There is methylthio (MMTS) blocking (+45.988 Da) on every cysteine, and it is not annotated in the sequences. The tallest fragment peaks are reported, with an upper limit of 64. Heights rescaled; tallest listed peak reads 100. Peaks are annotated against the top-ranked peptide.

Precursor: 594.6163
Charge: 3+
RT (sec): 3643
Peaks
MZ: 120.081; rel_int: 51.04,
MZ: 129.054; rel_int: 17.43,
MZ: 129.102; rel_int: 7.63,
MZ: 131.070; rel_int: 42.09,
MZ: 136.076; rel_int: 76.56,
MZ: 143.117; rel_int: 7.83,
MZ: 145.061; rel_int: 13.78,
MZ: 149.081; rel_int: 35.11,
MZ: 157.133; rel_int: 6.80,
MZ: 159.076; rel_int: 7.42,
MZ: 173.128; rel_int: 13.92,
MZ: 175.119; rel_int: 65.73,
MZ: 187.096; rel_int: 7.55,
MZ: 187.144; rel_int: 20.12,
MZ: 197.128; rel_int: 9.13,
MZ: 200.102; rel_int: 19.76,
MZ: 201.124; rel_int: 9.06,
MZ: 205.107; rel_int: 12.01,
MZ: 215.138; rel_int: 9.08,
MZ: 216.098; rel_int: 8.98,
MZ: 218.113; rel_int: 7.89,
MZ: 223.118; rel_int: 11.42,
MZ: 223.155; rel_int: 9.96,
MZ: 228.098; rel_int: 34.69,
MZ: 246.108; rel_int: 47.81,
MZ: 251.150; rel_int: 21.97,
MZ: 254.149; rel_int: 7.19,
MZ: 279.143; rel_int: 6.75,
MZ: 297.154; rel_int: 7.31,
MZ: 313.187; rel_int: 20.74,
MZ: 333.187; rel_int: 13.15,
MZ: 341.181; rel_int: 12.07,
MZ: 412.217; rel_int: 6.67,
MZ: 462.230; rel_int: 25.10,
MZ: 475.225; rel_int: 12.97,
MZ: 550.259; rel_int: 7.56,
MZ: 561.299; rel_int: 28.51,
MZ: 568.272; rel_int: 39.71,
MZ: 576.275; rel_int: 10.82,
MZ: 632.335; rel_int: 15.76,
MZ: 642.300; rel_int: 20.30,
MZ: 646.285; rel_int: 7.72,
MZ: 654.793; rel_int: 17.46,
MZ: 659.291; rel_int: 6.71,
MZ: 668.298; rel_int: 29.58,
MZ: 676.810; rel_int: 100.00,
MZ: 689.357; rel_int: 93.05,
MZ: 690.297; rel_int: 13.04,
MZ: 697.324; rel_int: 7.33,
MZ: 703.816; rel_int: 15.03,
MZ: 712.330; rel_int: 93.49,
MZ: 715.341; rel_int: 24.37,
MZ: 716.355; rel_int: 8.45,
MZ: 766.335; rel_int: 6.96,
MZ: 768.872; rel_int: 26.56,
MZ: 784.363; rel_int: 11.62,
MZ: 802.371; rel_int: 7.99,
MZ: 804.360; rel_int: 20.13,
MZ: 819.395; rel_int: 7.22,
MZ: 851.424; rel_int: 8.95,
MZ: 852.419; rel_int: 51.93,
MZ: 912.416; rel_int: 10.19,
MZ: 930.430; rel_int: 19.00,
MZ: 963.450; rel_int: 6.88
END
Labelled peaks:
175.119: y1
333.187: y3
462.230: y4
561.299: y5
632.335: y6
689.357: y7
852.419: y8
251.150: b2
568.272: b5
715.341: b6
802.371: b7
930.430: b8
963.450: y9-NH3
550.259: b5-H2O
697.324: b6-H2O
784.363: b7-H2O
912.416: b8-H2O
223.155: a2
159.076: internal SA
173.128: internal LS-CO
201.124: internal LS
216.098: internal SQ
120.081: Imm-F
136.076: Imm-Y
Leading candidate: HLSTEFSQYGAVESAR, 99%
PTMs: none; Elemental formula: C77H116N22O27; Calculated mass: 1780.8380 Da; Precursor mass error: -6.1 ppm; Intensity explained: 45%; From protein: RRM domain-containing protein (AXG93_203s1170, A0A176VK52); Position in protein: 404-419; Stretches of unproven order: H1-L2, S3-E5, S14-A15

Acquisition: Organism of origin: Marchantia polymorpha. The protease here was trypsin. Which instrument and fragmentation? Orbitrap Exploris 480 and HCD.